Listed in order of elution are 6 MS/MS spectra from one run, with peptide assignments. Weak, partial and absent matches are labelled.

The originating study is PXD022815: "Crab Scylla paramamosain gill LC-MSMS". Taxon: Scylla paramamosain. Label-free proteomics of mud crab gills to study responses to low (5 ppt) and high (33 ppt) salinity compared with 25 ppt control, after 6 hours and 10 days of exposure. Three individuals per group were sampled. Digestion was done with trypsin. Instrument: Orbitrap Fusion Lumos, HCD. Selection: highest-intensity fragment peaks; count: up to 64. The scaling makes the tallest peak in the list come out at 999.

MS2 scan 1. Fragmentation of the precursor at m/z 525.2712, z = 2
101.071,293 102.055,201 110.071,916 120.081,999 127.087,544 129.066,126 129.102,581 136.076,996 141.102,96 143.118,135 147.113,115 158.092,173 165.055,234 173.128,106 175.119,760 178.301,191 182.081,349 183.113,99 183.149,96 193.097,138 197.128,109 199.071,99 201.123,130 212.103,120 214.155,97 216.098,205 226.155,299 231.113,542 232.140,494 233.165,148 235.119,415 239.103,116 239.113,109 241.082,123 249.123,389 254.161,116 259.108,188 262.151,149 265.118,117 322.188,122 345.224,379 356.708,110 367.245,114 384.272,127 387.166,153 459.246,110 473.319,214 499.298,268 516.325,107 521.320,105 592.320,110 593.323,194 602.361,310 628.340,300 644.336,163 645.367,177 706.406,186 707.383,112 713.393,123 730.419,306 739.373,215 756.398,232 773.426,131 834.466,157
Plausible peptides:
#1 EFQEK[+43.0058]LGR (90%)
Error: -2.2 ppm
Matched intensity: 34%
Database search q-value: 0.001
Protein match: Ubiquitin-activating enzyme E1 (O3P69_005129, A0AAW0UA17)
Position in protein: 407-414
Measured neutral mass: 1048.528 Da
Identified fragments: 120.081 = immonium F; 175.119 = y1; 232.140 = y2; 249.123 = a2; 345.224 = y3; 628.340 = y5-NH3; 101.071 = immonium Q; 499.298 = y4-NH3; 756.398 = y6-NH3; 102.055 = a1; 259.108 = b2-H2O; 645.367 = y5; 158.092 = y1-NH3; 387.166 = b3-H2O; 773.426 = y6; 516.325 = y4

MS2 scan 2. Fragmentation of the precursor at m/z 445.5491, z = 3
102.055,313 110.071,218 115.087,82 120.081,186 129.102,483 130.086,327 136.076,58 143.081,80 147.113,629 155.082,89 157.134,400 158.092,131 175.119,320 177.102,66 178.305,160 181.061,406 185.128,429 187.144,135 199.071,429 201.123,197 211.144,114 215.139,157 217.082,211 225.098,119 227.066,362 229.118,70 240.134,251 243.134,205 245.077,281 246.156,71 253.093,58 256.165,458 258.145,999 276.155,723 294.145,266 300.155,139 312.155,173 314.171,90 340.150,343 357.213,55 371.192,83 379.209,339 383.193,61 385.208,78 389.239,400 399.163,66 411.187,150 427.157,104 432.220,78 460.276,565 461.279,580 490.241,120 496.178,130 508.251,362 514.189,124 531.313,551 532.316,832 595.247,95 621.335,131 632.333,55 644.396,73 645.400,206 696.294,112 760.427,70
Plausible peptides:
#1 SSDHSVTLEGFR (99%)
Error: -0.6 ppm
Matched intensity: 18%
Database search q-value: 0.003
Protein match: Cubilin (O3P69_001286, A0AAW0URK2)
Position in protein: 3896-3907
Measured neutral mass: 1333.625 Da
Identified fragments: 508.251 = y4; 379.209 = y3; 175.119 = y1; 102.055 = immonium E; 110.071 = immonium H; 120.081 = immonium F; 621.335 = y5; 158.092 = y1-NH3; 496.178 = b5-H2O; 514.189 = b5; 490.241 = y4-H2O; 696.294 = b7-H2O; 427.157 = b4; 595.247 = b6-H2O; 399.163 = a4

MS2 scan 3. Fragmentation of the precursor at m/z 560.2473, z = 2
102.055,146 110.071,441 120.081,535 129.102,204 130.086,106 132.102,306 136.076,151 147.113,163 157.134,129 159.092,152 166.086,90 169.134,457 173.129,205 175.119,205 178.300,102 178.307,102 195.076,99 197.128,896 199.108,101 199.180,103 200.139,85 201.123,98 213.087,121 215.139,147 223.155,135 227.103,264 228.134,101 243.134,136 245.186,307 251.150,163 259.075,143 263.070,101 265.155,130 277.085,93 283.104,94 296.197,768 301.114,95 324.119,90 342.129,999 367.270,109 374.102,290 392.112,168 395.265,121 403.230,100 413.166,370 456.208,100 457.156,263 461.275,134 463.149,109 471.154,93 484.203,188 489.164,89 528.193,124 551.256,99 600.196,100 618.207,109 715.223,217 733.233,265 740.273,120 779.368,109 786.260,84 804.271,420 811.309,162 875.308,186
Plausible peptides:
#1 EM[+15.9949]DPEDAALL (99%)
Error: -0.1 ppm
Matched intensity: 41%
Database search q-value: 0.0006
Protein match: Clotting protein (A0A3G1VUM8)
Position in protein: 93-102
Measured neutral mass: 1118.480 Da
Identified fragments: 342.129 = int DPE; 804.271 = b7; 413.166 = int PEDA; 245.186 = y2; 132.102 = y1; 374.102 = b3-H2O; 733.233 = b6; 457.156 = int DPED; 715.223 = b6-H2O; 484.203 = int PEDAA; 875.308 = b8; 392.112 = b3; 811.309 = b8-CH4SO; 102.055 = a1; 259.075 = b2-H2O; 213.087 = b2-CH4SO; 740.273 = b7-CH4SO; 618.207 = b5; 600.196 = b5-H2O; 471.154 = b4-H2O; 277.085 = b2; 324.119 = int DPE-H2O; 489.164 = b4; 786.260 = b7-H2O

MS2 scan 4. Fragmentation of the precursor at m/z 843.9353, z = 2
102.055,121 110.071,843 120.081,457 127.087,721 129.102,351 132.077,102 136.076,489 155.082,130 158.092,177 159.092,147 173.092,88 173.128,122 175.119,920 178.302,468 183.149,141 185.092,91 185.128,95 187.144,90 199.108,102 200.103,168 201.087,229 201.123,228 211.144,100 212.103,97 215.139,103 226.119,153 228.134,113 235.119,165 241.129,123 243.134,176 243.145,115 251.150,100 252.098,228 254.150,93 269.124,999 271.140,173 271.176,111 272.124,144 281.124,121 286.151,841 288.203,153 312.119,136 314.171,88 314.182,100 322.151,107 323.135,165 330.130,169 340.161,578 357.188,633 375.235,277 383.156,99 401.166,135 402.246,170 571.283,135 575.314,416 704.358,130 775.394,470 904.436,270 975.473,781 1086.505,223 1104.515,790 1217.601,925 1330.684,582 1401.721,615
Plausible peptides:
#1 NK[+43.0058]ALLEAEAEAESIR (70%)
#2 [+43.0058]-NKALLEAEAEAESIR (20%)
Measured neutral mass: 1685.856 Da
Identified fragments (best match): 269.124 = b2-NH3; 1217.601 = y11; 175.119 = y1; 286.151 = b2; 1104.515 = y10; 975.473 = y9; 357.188 = b3; 1401.721 = y13; 1330.684 = y12; 340.161 = b3-NH3; 775.394 = y7; 575.314 = y5; 375.235 = y3; 904.436 = y8; 201.087 = int EA; 201.123 = int SI; 1086.505 = y10-H2O; 158.092 = y1-NH3; 243.134 = int LE; 330.130 = int EAE; 288.203 = y2; 272.124 = int AEA; 312.119 = int EAE-H2O; 401.166 = int EAEA; 704.358 = y6; 173.128 = int SI-CO; 102.055 = immonium E; 243.145 = int K[+43.0058]A; 271.176 = y2-NH3; 215.139 = int LE-CO; 185.128 = int AL; 173.092 = int EA-CO; 314.171 = int LEA

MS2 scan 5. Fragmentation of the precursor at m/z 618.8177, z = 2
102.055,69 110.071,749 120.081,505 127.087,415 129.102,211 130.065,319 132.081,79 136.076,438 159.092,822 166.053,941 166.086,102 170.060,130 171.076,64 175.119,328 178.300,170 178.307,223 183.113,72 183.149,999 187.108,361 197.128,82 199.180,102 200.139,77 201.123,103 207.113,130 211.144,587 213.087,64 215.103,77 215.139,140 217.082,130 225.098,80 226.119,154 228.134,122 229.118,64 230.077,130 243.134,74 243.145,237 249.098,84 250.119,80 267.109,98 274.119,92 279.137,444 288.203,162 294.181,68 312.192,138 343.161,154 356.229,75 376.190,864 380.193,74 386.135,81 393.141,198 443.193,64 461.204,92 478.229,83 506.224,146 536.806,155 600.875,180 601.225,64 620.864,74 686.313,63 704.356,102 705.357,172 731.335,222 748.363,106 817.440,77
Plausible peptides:
#1 AK[+43.0058]IDNYIPIM[+15.9949] (90%)
Error: -0.9 ppm
Matched intensity: 32%
Protein match: Vacuolar ATP synthase subunit d 1-like protein (D2DSL1)
Position in protein: 137-146
Measured neutral mass: 1235.621 Da
Identified fragments: 166.053 = y1; 376.190 = y3; 279.137 = y2; 136.076 = immonium Y; 243.145 = b2; 731.335 = b6-NH3; 393.141 = int DNY; 343.161 = int IDN; 226.119 = b2-NH3; 506.224 = int IDNY; 215.139 = y2-CH4SO; 312.192 = y3-CH4SO; 748.363 = b6; 356.229 = b3; 102.055 = y1-CH4SO

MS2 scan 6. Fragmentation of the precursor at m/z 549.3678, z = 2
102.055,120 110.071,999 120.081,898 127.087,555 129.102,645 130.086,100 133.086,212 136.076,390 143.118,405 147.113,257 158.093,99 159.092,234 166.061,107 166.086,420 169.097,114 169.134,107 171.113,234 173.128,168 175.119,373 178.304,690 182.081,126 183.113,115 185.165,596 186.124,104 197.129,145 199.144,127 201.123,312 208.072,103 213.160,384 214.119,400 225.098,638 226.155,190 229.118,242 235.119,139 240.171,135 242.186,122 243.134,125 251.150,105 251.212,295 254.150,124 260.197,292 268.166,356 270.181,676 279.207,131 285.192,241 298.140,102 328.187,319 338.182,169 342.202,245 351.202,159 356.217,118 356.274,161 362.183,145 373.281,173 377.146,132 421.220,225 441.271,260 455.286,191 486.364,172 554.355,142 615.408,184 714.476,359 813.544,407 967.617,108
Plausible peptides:
#1 IK[+43.0058]VVELLLK (90%)
Error: -0.9 ppm
Matched intensity: 21%
Protein match: Uncharacterized protein (O3P69_015352, A0AAW0T525)
Position in protein: 386-394
Measured neutral mass: 1096.721 Da
Identified fragments: 129.102 = y1-H2O; 813.544 = y7; 714.476 = y6; 268.166 = b2-NH3; 260.197 = y2; 147.113 = y1; 285.192 = b2; 615.408 = y5; 373.281 = y3; 486.364 = y4; 242.186 = y2-H2O; 102.055 = immonium E; 967.617 = y8-NH3; 130.086 = y1-NH3